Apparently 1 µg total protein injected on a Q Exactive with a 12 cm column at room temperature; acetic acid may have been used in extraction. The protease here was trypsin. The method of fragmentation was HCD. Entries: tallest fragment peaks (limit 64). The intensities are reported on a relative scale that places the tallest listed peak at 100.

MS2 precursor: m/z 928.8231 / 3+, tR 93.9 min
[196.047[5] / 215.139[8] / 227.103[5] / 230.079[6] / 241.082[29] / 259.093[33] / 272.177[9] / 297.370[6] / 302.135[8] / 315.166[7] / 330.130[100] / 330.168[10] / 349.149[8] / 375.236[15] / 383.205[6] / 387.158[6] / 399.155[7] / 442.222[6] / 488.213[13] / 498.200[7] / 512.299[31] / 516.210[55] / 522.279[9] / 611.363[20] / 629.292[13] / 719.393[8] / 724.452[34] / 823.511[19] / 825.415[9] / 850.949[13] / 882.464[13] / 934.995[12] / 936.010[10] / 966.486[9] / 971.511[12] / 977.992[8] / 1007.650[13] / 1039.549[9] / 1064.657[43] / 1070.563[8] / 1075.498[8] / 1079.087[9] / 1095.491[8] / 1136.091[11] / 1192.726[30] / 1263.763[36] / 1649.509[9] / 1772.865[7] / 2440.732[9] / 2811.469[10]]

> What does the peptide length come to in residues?
A total of 25 residues.

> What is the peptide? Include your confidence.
{"(ac)-SEAWITLATNDNYAQGALVLVHSLR": 0.90}

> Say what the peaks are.
215.139 -> int. IT, 230.079 -> int. ND, 241.082 -> b2-H2O+, 259.093 -> b2+, 302.135 -> a3+, 330.130 -> b3+, 349.149 -> int. NYA, 375.236 -> y3+, 488.213 -> a4+, 498.200 -> b4-H2O+, 512.299 -> y4+, 516.210 -> b4+, 611.363 -> y5+, 629.292 -> b5+, 724.452 -> y6+, 823.511 -> y7+, 825.415 -> b7-H2O+, 936.010 -> y17++, 971.511 -> y18++, 1007.650 -> y9+, 1064.657 -> y10+, 1192.726 -> y11+, 1263.763 -> y12+